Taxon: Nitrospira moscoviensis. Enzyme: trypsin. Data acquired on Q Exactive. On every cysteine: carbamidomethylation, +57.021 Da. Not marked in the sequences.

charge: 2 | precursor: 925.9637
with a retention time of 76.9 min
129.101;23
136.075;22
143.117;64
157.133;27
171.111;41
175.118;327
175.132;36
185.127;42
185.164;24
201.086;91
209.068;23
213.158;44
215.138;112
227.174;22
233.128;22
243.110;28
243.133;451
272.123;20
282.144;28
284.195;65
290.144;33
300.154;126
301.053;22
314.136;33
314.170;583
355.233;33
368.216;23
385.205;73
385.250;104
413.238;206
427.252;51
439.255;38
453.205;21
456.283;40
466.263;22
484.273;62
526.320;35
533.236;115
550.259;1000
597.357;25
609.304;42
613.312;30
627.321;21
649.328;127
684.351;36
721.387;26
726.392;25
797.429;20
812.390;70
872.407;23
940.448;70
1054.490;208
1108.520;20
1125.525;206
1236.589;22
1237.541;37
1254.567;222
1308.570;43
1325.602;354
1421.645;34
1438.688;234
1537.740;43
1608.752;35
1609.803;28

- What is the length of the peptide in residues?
  The peptide has 16 residues.

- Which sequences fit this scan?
  IEAVLAEANQYVPYDR [high, 99%]

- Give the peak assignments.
  imm. Y: 136.075
internal AV-CO: 143.117
internal LA-CO: 157.133
internal AV: 171.111
y1: 175.118
internal LA: 185.127
internal VL-CO: 185.164
internal EA: 201.086
internal VL: 213.158
a2: 215.138
b2: 243.133
internal AEA: 272.123
internal EAV-H2O: 282.144
internal AVL: 284.195
y2: 290.144
internal EAV: 300.154
b3: 314.170
internal AVLA: 355.233
internal LAEA: 385.205
b4: 413.238
y3: 453.205
b5: 526.320
y4-NH3: 533.236
y4: 550.259
b6: 597.357
y5: 649.328
b8: 797.429
y6: 812.390
y7: 940.448
y8: 1054.490
y9: 1125.525
y10-NH3: 1237.541
y10: 1254.567
y11-NH3: 1308.570
y11: 1325.602
y12: 1438.688

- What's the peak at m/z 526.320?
  The peak at m/z 526.320 is assigned to b5, which represents the first 5 residues (IEAVL), charge 1+.

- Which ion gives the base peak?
  It is y4 at m/z 550.259: the last 4 residues (PYDR), charge 1+.